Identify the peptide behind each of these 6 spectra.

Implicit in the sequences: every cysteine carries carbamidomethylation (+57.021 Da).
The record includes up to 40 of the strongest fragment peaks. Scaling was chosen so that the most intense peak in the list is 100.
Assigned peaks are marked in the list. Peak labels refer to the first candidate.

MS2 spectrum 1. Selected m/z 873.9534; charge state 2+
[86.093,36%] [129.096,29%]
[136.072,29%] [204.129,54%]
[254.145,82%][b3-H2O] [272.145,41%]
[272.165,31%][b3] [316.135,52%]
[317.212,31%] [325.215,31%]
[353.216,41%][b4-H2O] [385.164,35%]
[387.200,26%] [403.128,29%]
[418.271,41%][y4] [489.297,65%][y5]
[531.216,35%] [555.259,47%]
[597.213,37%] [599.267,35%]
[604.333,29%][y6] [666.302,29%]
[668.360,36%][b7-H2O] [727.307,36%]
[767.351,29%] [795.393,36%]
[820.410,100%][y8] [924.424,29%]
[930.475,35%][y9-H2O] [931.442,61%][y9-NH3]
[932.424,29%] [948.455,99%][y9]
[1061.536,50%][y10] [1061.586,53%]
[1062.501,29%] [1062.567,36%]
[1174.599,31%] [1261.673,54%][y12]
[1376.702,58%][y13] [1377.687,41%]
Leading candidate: GLTVDSILQTDDATLGK
Probability: 0.99
Close rivals: none found
Modifications: none; Molecular formula: C74H127N19O29; Backbone bonds with an ion: 9 of 16; Order not fixed by the main ion series: G1-T3, S6-I7, T10-D11, T14-K17

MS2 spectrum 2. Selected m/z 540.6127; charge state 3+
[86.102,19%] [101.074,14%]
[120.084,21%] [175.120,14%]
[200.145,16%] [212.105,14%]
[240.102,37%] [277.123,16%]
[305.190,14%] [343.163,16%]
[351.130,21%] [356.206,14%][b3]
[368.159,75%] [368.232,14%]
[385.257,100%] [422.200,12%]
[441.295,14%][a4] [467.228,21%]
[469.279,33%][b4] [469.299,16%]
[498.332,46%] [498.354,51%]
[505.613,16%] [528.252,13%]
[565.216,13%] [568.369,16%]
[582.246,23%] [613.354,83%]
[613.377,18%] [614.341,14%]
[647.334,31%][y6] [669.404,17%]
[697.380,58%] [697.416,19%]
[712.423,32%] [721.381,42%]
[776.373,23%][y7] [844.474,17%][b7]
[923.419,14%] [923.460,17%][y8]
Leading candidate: RQALVEFENIDSAK
Probability: 0.90
Close rivals: none found
Modifications: none; Molecular formula: C70H114N20O24; Backbone bonds with an ion: 5 of 13; Order not fixed by the main ion series: R1-A3, V5-E6, N9-K14

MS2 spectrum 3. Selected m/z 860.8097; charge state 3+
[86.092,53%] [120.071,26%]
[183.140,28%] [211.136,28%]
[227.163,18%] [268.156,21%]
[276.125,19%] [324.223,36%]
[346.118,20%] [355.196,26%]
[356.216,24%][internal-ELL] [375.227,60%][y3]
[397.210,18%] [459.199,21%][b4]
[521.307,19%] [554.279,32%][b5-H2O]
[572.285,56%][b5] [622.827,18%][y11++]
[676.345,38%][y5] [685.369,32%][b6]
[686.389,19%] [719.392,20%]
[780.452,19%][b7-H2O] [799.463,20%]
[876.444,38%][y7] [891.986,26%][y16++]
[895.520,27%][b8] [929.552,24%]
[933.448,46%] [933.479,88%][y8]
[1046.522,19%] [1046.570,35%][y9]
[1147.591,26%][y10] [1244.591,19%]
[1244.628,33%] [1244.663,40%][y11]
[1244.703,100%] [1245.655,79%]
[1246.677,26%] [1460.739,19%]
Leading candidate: LSEELLLPLLSQPTLGSLWDSLR
Probability: 0.90
Close rivals: none found
Modifications: none; Molecular formula: C118H194N28O36; Backbone bonds with an ion: 12 of 22; Order not fixed by the main ion series: L1-E4, L9-Q12, S17-L18, W19-D20, S21-R23

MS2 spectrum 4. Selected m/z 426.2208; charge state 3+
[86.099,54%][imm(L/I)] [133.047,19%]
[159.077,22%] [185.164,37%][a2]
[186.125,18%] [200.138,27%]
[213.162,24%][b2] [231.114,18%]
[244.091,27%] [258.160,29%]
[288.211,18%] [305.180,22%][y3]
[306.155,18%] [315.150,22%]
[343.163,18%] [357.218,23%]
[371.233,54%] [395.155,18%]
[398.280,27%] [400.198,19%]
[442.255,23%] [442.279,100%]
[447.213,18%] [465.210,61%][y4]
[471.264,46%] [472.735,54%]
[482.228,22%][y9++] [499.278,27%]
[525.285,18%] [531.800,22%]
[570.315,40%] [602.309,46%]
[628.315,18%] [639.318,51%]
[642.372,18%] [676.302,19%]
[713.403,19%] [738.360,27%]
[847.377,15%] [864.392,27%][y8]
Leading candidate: VITVDGNICTGK
Probability: 0.90
Close rivals: none found
Modifications: only the fixed ones; Molecular formula: C53H93N15O19S; Backbone bonds with an ion: 5 of 11; Order not fixed by the main ion series: V1-I2, D5-I8, T10-K12

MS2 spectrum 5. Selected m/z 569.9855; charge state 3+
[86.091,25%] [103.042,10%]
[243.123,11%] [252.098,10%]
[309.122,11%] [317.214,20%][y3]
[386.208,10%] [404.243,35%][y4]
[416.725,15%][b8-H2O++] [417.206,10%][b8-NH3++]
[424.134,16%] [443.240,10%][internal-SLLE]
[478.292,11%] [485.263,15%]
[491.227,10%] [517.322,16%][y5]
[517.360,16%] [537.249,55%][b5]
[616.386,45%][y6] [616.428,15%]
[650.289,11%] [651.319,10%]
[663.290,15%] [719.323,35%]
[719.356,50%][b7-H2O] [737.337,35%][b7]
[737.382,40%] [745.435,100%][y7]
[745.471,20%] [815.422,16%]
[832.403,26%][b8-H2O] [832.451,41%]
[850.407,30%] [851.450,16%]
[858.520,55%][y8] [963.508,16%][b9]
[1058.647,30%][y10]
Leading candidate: DGHNLISLLEVLSGIK
Probability: 0.90
Close rivals: none found
Modifications: none; Molecular formula: C76H130N20O24; Backbone bonds with an ion: 9 of 15; Order not fixed by the main ion series: D1-L5, G14-K16

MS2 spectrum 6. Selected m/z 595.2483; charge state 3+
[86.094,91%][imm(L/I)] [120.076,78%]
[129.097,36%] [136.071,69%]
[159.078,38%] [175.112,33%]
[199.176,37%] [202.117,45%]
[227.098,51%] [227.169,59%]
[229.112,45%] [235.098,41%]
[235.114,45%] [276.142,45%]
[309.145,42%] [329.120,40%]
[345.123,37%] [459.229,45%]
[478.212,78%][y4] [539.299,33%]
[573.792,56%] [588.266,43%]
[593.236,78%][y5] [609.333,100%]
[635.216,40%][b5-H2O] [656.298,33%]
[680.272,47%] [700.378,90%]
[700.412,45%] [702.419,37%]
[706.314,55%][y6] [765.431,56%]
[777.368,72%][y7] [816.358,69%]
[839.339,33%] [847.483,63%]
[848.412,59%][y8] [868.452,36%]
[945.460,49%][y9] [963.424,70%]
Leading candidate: DFCTEWPAALDSDEK
Probability: 0.90
Close rivals: none found
Modifications: only the fixed ones; Molecular formula: C77H110N18O29S; Backbone bonds with an ion: 6 of 14; Order not fixed by the main ion series: D1-W6, S12-K15

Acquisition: Sample source (organism): Homo sapiens. Digested with trypsin. Acquisition instrument: TripleTOF 5600.